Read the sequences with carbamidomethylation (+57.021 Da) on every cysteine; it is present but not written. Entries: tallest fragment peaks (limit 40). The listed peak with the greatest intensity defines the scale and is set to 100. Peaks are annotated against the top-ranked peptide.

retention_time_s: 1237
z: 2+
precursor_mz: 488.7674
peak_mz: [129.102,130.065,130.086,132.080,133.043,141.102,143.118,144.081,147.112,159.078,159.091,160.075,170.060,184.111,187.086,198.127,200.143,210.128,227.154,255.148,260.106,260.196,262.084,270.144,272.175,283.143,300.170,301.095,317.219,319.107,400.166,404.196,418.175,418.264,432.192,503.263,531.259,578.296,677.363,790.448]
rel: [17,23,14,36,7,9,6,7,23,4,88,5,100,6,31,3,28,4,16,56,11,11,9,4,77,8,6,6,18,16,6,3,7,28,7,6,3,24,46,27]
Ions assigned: 147.112 -> y1; 260.196 -> y2; 317.219 -> y3; 418.264 -> y4; 578.296 -> y5; 677.363 -> y6; 790.448 -> y7; 300.170 -> b2; 129.102 -> y1-H2O; 130.086 -> y1-NH3; 272.175 -> a2; 159.078 -> int. TG; 260.106 -> int. VC; 262.084 -> int. CT; 301.095 -> int. CTG-H2O; 319.107 -> int. CTG; 418.175 -> int. VCTG; 432.192 -> int. CTGL; 133.043 -> Imm-C(cam); 159.091 -> Imm-W
Interpretation: WIVCTGLK
How sure: very high
PTMs: only the fixed ones | Chemical formula: C45H73N11O11S | Mass error: -0.9 ppm | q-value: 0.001 | From protein: NACHT, LRR and PYD domains-containing protein 3 (Nlrp3, Q8R4B8) | Position in protein: 412-419 | Specificity: one end was not made by the enzyme | Order not fixed by the main ion series: none

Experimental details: The sample material stems from Mus musculus. The protease here was trypsin. Data were collected with HCD fragmentation on Q Exactive HF.